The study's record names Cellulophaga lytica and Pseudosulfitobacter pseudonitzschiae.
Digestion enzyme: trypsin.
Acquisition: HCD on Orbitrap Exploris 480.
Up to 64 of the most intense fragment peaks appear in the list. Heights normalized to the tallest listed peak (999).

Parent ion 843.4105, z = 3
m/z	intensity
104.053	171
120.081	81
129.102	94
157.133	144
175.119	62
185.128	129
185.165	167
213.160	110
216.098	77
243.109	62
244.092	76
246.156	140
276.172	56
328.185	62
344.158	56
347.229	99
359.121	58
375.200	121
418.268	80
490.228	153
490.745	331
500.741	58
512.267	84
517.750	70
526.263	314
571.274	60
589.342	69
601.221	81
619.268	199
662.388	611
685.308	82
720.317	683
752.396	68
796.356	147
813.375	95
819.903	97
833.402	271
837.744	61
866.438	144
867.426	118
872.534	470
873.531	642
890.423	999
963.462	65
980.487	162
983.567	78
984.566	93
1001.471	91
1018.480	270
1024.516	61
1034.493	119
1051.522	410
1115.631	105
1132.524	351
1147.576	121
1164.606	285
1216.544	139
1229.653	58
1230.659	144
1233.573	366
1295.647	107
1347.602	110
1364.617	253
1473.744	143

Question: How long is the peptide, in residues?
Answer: Residue count: 22.

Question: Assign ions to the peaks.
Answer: 175.12 is y_1 +R; 246.16 is y_2 +A; 375.20 is y_3 +E; 490.23 is y_4 +D; 619.27 is y_5 +E; 720.32 is y_6 +T; 833.40 is y_7 +L; 890.42 is y_8 +G; 1018.48 is y_9 +Q; 1132.52 is y_10 +N; 1233.57 is y_11 +T; 1364.62 is y_12 +M; 185.13 is b_2 +AL; 752.40 is b_6; 866.44 is b_7 +N; 980.49 is b_8 +N; 490.75 is b_8 2+; 1051.52 is b_9 +A; 526.26 is b_9 2+; 1164.61 is b_10 +L; 1295.65 is b_11 +M; 819.90 is b_14 2+ +TNQ; 500.74 is y_9-H2O 2+; 1216.54 is y_11-NH3; 963.46 is b_8-NH3; 1034.49 is b_9-NH3; 517.75 is b_9-NH3 2+; 1147.58 is b_10-NH3; 157.13 is a_2; 216.10 is int. TN; 243.11 is int. NQ; 276.17 is int. FK; 344.16 is int. TNQ; 104.05 is imm M; 120.08 is imm F

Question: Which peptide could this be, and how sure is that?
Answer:
- ALFKEYNNALMTNQGLTEDEAR - confident, 99%
Likely interfering peptide: IVDQDNQPIPFATVK, 2+, precursor 842.95. Ions: 213.16 is b_2; 328.19 is b_3; 347.23 is y_3; 418.27 is y_4; 571.27 is b_5; 662.39 is y_6; 813.38 is b_7; 1229.65 is y_11